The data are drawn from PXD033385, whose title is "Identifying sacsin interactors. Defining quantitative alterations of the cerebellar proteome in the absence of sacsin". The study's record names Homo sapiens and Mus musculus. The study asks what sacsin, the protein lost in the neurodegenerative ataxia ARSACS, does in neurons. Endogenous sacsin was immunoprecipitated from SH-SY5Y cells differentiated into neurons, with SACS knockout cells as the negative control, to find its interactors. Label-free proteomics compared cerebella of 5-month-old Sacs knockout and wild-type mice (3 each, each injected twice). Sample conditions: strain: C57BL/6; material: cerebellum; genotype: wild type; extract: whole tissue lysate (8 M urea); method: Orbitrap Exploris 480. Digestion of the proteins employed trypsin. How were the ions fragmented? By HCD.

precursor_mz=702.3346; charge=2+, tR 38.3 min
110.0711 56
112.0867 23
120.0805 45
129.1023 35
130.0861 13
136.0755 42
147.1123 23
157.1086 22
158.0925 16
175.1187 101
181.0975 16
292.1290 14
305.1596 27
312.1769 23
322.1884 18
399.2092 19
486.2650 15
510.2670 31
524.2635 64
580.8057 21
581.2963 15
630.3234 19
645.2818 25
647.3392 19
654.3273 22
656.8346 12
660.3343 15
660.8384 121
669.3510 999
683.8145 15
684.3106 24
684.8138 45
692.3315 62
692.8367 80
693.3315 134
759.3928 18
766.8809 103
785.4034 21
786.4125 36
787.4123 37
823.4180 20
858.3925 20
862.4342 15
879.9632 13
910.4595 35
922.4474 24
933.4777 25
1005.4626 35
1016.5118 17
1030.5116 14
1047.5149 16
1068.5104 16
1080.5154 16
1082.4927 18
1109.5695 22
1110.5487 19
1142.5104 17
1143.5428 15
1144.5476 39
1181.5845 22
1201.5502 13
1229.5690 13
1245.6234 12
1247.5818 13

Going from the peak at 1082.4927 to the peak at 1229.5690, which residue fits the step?
The match is phenylalanine (F): gap 147.0763, residue mass 147.0684.

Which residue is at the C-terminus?
Arginine, R.

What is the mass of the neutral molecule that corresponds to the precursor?
The calculation (m/z − 1.00728) × 2 returns 1402.655 Da.

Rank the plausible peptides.
QNRFNVYC(+57.02)FR
Reliability: 99%
Lower-ranked matches: none in contention

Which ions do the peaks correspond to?
175.12 y1+
322.19 y2+
645.28 y4+
858.39 y6+
1005.46 y7+
581.30 y8++
399.21 b3+
660.33 b5+
759.39 b6+
922.45 b7+
1082.49 b8+
1229.57 b9+
157.11 y1-H2O+
158.09 y1-NH3+
305.16 y2-NH3+
1144.55 y8-NH3+
693.33 p-H2O++
112.09 imm(R-NH3)
120.08 imm(F)
136.08 imm(Y)

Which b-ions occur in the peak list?
b3, b5, b6, b7, b8 and b9.

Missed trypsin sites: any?
Yes; the enzyme missed 1, after R3.

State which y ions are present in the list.
y1, y2, y4, y6, y7 and y8.

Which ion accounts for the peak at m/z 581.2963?
The m/z 581.2963 peak is y8++, meaning the last 8 residues (RFNVYCFR), charge 2+.